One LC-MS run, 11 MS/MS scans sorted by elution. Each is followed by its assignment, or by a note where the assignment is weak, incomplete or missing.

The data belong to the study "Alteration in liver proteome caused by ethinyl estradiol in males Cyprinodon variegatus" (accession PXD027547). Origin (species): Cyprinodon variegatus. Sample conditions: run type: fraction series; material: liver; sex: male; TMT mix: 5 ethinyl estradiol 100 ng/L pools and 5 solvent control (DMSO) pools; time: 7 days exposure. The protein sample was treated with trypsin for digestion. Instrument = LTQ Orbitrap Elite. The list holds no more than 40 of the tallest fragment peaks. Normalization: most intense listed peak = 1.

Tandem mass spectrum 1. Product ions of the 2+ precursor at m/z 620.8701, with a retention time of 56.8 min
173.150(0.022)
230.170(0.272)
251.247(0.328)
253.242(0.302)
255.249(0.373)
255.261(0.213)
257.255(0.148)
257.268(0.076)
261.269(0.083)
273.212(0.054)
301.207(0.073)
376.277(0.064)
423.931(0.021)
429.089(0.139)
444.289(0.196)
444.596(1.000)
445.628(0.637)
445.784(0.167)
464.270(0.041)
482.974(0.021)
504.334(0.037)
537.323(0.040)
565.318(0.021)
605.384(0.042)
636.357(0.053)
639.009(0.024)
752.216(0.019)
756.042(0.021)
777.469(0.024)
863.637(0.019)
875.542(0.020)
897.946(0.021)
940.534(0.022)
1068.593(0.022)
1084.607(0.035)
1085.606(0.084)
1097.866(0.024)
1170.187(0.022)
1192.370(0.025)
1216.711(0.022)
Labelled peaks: 376.28 -> y1 +K(tmt), 504.33 -> y2 +Q, 605.38 -> y3 +T, 777.47 -> y5 +TA, 940.53 -> y6 +Y, 301.21 -> b1 +(tmt)-A, 464.27 -> b2 +Y, 565.32 -> b3 +T, 636.36 -> b4 +A, 273.21 -> a1, 537.32 -> a3, 230.17 -> tag ion
Potential peptides:
- (tmt)-AYTATQK(tmt)	favoured

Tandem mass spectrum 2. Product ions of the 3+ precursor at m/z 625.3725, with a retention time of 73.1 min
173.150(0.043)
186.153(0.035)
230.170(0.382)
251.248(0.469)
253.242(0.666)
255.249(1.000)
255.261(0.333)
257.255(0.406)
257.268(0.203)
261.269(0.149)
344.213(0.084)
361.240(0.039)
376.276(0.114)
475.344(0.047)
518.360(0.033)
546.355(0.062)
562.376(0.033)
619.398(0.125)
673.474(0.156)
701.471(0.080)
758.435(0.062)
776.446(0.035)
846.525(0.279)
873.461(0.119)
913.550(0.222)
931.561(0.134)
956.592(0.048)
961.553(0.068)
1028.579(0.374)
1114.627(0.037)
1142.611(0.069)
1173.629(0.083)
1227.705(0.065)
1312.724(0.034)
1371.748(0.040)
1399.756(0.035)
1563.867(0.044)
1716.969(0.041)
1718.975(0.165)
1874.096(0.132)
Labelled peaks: 376.28 -> y1 +K(tmt), 475.34 -> y2 +V, 562.38 -> y3 +S, 619.40 -> y4 +G, 846.53 -> y7 +GGI, 961.55 -> y8 +N(deam), 1173.63 -> y10 +PD, 344.21 -> b1 +(tmt)-N, 701.47 -> b2 +K(tmt), 913.55 -> b4 +PD, 1028.58 -> b5 +N(deam), 1142.61 -> b7 +GG, 1312.72 -> b9 +IG, 1399.76 -> b10 +S, 673.47 -> a2, 1114.63 -> a7, 1874.10 -> precursor, 230.17 -> tag ion
Potential peptides:
- (tmt)-NK(tmt)PDN(deam)GGIGSVK(tmt)	secure
Modifications: a TMT 6/10/11-plex tag on the N-terminus, a TMT 6/10/11-plex tag on K2, deamidation on N5 and a TMT 6/10/11-plex tag on K12
Calculated monoisotopic mass: 1873.0878 Da
Backbone bonds with an ion: 9 of 11
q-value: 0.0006
Protein: Histidine ammonia-lyase (A0A3Q2DZE0)

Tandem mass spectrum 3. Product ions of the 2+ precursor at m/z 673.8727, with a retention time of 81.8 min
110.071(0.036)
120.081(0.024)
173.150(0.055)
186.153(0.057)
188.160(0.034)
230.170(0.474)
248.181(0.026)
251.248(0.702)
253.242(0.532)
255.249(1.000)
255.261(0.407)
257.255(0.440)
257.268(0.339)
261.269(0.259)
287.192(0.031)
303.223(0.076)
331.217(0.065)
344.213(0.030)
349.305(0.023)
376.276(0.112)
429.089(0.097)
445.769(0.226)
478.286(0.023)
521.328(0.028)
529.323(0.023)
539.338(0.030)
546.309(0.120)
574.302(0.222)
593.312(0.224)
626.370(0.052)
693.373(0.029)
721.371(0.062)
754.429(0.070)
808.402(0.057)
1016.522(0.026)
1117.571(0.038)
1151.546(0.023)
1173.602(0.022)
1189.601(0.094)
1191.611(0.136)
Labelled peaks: 376.28 -> y1 +K(tmt), 539.34 -> y2 +Y, 626.37 -> y3 +S, 754.43 -> y4 +Q, 1016.52 -> y6 +FD, 331.22 -> b1 +(tmt)-T, 478.29 -> b2 +F, 593.31 -> b3 +D, 721.37 -> b4 +Q, 808.40 -> b5 +S, 521.33 -> y2-H2O, 303.22 -> a1, 693.37 -> a4, 120.08 -> Imm-F, 230.17 -> tag ion
Potential peptides:
- (tmt)-TFDQSYK(tmt)	probable
Modifications: a TMT 6/10/11-plex tag on the N-terminus and a TMT 6/10/11-plex tag on K7
Calculated monoisotopic mass: 1345.7284 Da
Backbone bonds with an ion: 6 of 6
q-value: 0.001
Protein: Cytochrome c oxidase subunit 4 (A0A3Q2EFQ3)

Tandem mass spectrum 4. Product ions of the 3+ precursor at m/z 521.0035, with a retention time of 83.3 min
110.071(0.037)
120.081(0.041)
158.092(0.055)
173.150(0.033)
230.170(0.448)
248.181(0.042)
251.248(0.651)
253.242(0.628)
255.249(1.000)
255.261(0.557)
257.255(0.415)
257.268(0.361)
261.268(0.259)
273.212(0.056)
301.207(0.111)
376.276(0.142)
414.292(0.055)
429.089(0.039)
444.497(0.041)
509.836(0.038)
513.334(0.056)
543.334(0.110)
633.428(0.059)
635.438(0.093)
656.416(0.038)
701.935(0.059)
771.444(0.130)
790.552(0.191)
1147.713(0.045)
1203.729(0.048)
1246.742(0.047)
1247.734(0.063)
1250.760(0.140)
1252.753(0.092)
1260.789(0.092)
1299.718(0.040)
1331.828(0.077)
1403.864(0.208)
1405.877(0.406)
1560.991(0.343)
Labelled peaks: 376.28 -> y1 +K(tmt), 790.55 -> y3 +GK(tmt), 509.84 -> y5^2+ +LN(deam), 1147.71 -> y6 +E, 1260.79 -> y7 +L, 301.21 -> b1 +(tmt)-A, 414.29 -> b2 +L, 543.33 -> b3 +E, 656.42 -> b4 +L, 771.44 -> b5 +N(deam), 273.21 -> a1, 1560.99 -> precursor, 230.17 -> tag ion
Potential peptides:
- (tmt)-ALELN(deam)GK(tmt)K(tmt)	probable
Modifications: a TMT 6/10/11-plex tag on the N-terminus, deamidation on N5, a TMT 6/10/11-plex tag on K7 and a TMT 6/10/11-plex tag on K8
Calculated monoisotopic mass: 1559.9855 Da
Backbone bonds with an ion: 6 of 7
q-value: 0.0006
Protein: Nucleolin (A0A3Q2CX89)

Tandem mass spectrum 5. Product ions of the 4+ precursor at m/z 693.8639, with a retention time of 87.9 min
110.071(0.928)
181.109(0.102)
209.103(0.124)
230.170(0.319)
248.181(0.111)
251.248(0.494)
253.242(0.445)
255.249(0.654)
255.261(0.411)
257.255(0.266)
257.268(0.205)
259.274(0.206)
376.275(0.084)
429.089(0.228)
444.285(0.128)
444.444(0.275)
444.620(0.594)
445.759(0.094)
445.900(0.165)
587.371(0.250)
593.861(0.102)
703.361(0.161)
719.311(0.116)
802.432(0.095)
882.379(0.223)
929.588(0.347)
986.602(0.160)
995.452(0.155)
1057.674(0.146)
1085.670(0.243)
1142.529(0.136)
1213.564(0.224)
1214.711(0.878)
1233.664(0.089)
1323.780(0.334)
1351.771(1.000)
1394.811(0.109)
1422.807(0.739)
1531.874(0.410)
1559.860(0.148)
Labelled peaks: 719.31 -> y6, 882.38 -> y7 +Y, 995.45 -> y8 +I, 1142.53 -> y9 +F, 1213.56 -> y10 +A, 929.59 -> b4, 986.60 -> b5 +G, 1085.67 -> b6 +V, 1214.71 -> b7 +E, 1351.77 -> b8 +H, 1422.81 -> b9 +A, 1559.86 -> b10 +H, 1057.67 -> a6, 1323.78 -> a8, 1394.81 -> a9, 1531.87 -> a10, 181.11 -> int HA-CO, 209.10 -> int HA, 110.07 -> Imm-H, 230.17 -> tag ion
Potential peptides:
- (tmt)-LNK(tmt)N(deam)GVEHAHAFIYSPEAC(cam)R	probable
- (tmt)-LN(deam)K(tmt)NGVEHAHAFIYSPEAC(cam)R	outside chance
Modifications: a TMT 6/10/11-plex tag on the N-terminus, a TMT 6/10/11-plex tag on K3, deamidation on N4 and carbamidomethylation on C19
Calculated monoisotopic mass: 2771.4219 Da
Backbone bonds with an ion: 11 of 19

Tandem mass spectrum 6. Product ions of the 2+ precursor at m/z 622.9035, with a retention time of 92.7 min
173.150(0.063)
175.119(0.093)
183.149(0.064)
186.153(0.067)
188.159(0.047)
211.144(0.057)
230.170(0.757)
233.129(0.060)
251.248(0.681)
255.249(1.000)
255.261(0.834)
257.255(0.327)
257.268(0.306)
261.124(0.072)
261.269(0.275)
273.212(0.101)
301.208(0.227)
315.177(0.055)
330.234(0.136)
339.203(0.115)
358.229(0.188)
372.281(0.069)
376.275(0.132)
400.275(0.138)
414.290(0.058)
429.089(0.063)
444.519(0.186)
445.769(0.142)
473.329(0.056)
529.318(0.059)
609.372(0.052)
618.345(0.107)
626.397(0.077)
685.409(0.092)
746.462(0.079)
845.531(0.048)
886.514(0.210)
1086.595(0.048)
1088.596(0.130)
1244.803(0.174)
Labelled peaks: 376.28 -> y1 +K(tmt), 746.46 -> y5, 845.53 -> y6 +V, 301.21 -> b1 +(tmt)-A, 400.28 -> b2 +V, 685.41 -> b5 +VGE, 273.21 -> a1, 372.28 -> a2, 1244.80 -> precursor, 230.17 -> tag ion
Potential peptides:
- (tmt)-AVVGELAK(tmt)	favoured

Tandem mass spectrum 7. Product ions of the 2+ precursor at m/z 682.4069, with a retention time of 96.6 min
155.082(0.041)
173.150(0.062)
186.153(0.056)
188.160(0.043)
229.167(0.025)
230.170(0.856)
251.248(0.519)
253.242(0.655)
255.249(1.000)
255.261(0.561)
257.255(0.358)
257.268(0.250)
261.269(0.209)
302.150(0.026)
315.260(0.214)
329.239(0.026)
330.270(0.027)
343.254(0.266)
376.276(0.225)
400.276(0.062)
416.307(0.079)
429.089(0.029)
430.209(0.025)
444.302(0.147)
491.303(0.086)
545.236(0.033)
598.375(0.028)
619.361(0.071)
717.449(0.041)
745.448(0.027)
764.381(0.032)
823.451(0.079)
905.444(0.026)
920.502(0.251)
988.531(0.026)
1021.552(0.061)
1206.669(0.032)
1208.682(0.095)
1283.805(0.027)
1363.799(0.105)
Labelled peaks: 376.28 -> y1 +K(tmt), 491.30 -> y2 +D, 619.36 -> y3 +Q, 823.45 -> y5 +GF, 920.50 -> y6 +P, 1021.55 -> y7 +T, 343.25 -> b1 +(tmt)-L, 444.30 -> b2 +T, 598.38 -> b4 +PG, 745.45 -> b5 +F, 988.53 -> b7 +QD, 315.26 -> a1, 416.31 -> a2, 717.45 -> a5, 1363.80 -> precursor, 302.15 -> int PGF, 430.21 -> int PGFQ, 545.24 -> int PGFQD, 230.17 -> tag ion
Potential peptides:
- (tmt)-LTPGFQDK(tmt)	secure
Modifications: a TMT 6/10/11-plex tag on the N-terminus and a TMT 6/10/11-plex tag on K8
Calculated monoisotopic mass: 1362.7913 Da
Backbone bonds with an ion: 7 of 7
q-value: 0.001
Protein: Glutamate dehydrogenase (A0A3Q2DEG7)

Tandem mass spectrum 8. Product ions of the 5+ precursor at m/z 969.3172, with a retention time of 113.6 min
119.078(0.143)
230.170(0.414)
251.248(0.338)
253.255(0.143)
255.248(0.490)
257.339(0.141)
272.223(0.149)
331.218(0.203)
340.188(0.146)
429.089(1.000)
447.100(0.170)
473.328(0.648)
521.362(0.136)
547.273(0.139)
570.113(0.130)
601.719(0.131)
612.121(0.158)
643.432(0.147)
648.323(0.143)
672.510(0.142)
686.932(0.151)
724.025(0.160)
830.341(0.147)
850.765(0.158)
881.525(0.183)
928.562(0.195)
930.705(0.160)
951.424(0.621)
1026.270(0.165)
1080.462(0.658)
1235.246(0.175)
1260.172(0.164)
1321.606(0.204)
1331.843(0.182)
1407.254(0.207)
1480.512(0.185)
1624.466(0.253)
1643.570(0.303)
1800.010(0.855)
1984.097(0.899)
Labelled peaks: 473.33 -> y2 +PK(tmt), 643.43 -> y4 +VA, 928.56 -> y7 +PST, 686.93 -> y9^2+ +SK(tmt), 1800.01 -> y13, 1984.10 -> y15 +PS, 547.27 -> b3 +(tmt)-DMA, 648.32 -> b4 +T, 951.42 -> b7 +STD, 1080.46 -> b8 +E, 1321.61 -> b10 +LQ, 230.17 -> tag ion
Potential peptides:
- (tmt)-DMATSTDELQPPK(tmt)PELASVNTSSPSPSQDSK(tmt)PSTVAPK(tmt) at M+1	favoured
- (tmt)-DMATSTDELQPPK(tmt)PELASVN(deam)TSSPSPSQDSK(tmt)PSTVAPK(tmt)	outside chance

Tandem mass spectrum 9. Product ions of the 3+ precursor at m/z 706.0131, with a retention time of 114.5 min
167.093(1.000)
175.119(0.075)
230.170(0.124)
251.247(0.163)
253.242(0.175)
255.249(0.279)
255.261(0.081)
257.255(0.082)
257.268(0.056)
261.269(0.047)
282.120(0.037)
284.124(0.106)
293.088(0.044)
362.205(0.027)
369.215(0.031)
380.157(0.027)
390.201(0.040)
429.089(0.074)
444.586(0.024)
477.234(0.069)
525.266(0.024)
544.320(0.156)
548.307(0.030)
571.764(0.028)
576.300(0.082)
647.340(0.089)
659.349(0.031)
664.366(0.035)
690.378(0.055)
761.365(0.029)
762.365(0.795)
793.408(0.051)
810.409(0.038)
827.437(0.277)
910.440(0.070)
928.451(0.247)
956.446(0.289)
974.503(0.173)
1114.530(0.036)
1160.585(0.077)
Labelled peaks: 175.12 -> y1 +R, 544.32 -> y4 +LQQ, 659.35 -> y5 +D, 827.44 -> y7 +PA, 974.50 -> y8 +F, 1160.59 -> y9 +W, 390.20 -> b1 +(tmt)-C(cam), 477.23 -> b2 +S, 576.30 -> b3 +V, 647.34 -> b4 +A, 762.37 -> b5 +D, 956.45 -> b6 +H(cam), 571.76 -> b7^2+ +W, 810.41 -> y7-NH3, 362.21 -> a1, 548.31 -> a3, 928.45 -> a6, 284.12 -> int PAD, 525.27 -> int PADLQ, 230.17 -> tag ion
Potential peptides:
- (tmt)-C(cam)SVADH(cam)WFPADLQQR	favoured

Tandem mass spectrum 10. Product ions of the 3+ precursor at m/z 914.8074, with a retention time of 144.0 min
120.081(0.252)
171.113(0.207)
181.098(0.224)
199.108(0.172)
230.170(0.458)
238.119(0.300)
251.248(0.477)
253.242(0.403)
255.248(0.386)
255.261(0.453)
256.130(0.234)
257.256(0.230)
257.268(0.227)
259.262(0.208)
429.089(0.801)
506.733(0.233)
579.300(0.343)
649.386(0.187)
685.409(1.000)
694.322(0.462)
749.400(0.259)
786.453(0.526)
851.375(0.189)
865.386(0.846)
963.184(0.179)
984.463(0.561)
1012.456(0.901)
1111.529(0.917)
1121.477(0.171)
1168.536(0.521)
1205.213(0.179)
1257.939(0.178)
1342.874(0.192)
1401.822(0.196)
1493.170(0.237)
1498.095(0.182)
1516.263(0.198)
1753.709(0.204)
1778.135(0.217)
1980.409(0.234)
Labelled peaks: 749.40 -> y4, 579.30 -> b3 +(tmt)-GYE, 694.32 -> b4 +N(deam), 865.39 -> b6 +GN, 1012.46 -> b7 +F, 1111.53 -> b8 +V, 1168.54 -> b9 +G, 685.41 -> y4-CH4SO, 786.45 -> y5-CH4SO, 984.46 -> a7, 238.12 -> int GPT-H2O, 256.13 -> int GPT, 120.08 -> Imm-F, 230.17 -> tag ion
Potential peptides:
- (tmt)-GYEN(deam)GNFVGPTIISNVTPEM(ox)K(tmt)	favoured
- (tmt)-GYEN(deam)GNFVGPTIISNVTP(ox)EMK(tmt)	outside chance
Protein: Methylmalonate-semialdehyde/malonate-semialdehyde dehydrogenase [acylating], mitochondrial (A0A3Q2EJU0)

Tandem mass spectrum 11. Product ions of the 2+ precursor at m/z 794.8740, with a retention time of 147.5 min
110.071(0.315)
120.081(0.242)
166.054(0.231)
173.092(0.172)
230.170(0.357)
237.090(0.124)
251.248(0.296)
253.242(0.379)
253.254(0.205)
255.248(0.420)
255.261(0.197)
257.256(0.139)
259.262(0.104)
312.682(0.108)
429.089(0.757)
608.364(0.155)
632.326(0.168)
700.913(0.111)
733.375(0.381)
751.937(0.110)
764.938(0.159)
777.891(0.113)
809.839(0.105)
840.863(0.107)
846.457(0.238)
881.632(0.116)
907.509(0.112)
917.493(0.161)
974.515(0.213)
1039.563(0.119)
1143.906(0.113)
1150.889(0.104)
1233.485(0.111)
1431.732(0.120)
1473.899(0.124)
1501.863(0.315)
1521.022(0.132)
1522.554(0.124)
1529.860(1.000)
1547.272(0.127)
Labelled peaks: 166.05 -> y1 +M(ox), 237.09 -> y2 +A, 632.33 -> b3 +(tmt)-EIC(cam), 733.38 -> b4 +T, 846.46 -> b5 +L, 917.49 -> b6 +A, 974.52 -> b7 +G, 173.09 -> y2-CH4SO, 120.08 -> Imm-F, 230.17 -> tag ion
Potential peptides:
- (tmt)-EIC(cam)TLAGFC(cam)AAM(ox)	secure
Modifications: a TMT 6/10/11-plex tag on the N-terminus, carbamidomethylation on C3, carbamidomethylation on C9 and oxidation on M12
Calculated monoisotopic mass: 1587.7298 Da
Backbone bonds with an ion: 7 of 11
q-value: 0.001
Protein: Prosaposin (A0A3Q2CDA2)